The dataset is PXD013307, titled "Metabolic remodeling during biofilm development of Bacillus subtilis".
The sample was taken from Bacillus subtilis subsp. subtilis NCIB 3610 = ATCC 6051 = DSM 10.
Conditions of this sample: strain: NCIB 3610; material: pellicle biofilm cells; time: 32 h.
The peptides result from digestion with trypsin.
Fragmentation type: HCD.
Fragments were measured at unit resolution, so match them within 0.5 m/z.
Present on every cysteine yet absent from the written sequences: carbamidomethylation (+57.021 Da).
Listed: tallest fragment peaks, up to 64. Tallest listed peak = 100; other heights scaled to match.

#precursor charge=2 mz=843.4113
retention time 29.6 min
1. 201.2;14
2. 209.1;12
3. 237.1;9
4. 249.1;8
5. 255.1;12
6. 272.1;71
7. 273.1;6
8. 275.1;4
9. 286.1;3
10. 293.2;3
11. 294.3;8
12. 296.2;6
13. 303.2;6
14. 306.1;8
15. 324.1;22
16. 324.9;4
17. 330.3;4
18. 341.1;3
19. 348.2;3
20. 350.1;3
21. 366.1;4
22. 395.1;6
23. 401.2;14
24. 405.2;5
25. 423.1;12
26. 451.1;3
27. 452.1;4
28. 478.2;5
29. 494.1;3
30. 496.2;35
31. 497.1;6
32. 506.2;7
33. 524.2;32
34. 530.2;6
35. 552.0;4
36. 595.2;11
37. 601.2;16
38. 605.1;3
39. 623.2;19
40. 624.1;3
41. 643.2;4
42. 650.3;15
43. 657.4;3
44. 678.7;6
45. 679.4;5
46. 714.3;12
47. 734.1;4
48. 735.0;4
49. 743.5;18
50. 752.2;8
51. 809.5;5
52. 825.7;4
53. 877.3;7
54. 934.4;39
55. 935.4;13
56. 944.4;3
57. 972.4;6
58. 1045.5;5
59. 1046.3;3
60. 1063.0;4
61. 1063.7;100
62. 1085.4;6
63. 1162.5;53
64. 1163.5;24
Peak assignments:
| m/z | ion |
|---|---|
| 201.2 | b2 |
| 255.1 | y2-NH3 |
| 272.1 | y2 |
| 401.2 | y3 |
| 496.2 | a5 |
| 506.2 | b5-H2O |
| 524.2 | b5 |
| 530.2 | y4 |
| 595.2 | a6 |
| 601.2 | y5 |
| 623.2 | b6 |
| 624.1 | b6 iso1 |
| 650.3 | y11++ |
| 714.3 | y6 |
| 743.5 | y13++ |
| 752.2 | b7 |
| 934.4 | y8 |
| 935.4 | y8 iso1 |
| 944.4 | a9 |
| 972.4 | b9 |
| 1045.5 | y9-H2O |
| 1046.3 | y9-H2O iso1 |
| 1085.4 | b10 |
| 1162.5 | y10 |
| 1163.5 | y10 iso1 |
Suggested sequence: TVEGHVEGYIAEEPR
Reliability: confident
Chemical formula: C73H112N20O26; Calculated monoisotopic mass: 1684.8057 Da; Precursor error: +1.4 ppm; Intensity explained: 59%; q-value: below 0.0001; Source protein: dITP/XTP pyrophosphatase (ysnA, P94558); Species: Bacillus subtilis; Observed mass: 1684.808 Da